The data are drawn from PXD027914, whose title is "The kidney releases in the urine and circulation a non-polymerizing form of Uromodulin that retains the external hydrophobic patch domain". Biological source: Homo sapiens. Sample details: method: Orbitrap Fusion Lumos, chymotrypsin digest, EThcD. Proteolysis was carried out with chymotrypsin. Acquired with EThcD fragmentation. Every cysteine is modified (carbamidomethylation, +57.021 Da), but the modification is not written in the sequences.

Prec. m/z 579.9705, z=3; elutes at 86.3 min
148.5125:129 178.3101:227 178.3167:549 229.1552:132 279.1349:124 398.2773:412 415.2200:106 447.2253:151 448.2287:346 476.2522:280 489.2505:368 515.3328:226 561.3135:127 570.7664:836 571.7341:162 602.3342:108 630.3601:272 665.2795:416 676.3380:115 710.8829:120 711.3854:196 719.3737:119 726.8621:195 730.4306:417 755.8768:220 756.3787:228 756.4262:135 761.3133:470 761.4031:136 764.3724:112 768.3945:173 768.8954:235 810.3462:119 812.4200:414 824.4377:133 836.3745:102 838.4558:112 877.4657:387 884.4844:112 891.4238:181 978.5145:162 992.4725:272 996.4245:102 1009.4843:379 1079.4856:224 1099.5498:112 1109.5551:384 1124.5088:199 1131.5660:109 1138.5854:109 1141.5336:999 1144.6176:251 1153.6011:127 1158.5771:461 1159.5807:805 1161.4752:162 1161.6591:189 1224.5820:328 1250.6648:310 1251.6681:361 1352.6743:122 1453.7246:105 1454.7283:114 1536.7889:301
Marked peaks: 1153.6011 y10, 710.8829 y13^2+, 515.3328 z5, 630.3601 z6, 761.4031 z7, 1009.4843 z9, 1250.6648 z11, 768.3945 z14^2+, 489.2505 c5, 602.3342 c6, 730.4306 c7, 877.4657 c8, 978.5145 c9, 1109.5551 c10, 1224.5820 c11, 1352.6743 c12, 1453.7246 c13, 755.8768 c14^2+, 812.4200 c15^2+, 1138.5854 z10+H, 1251.6681 z11+H, 1536.7889 z14+H, 711.3854 y13^2+ iso1, 756.3787 c14^2+ iso1, 768.8954 z14^2+ iso1, 1454.7283 c13 iso1
Top candidate: SVMPGLKM[Oxidation]TMDKTGLL, probability 0.99
Modifications: oxidation on M8
Theoretical neutral mass: 1736.8875 Da
Error: +1.3 ppm
Backbone bonds with an ion: 13 of 15
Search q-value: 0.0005
Species: Homo sapiens
Precursor neutral mass: 1736.890 Da
Order taken from the database: S1-V2, P4-G5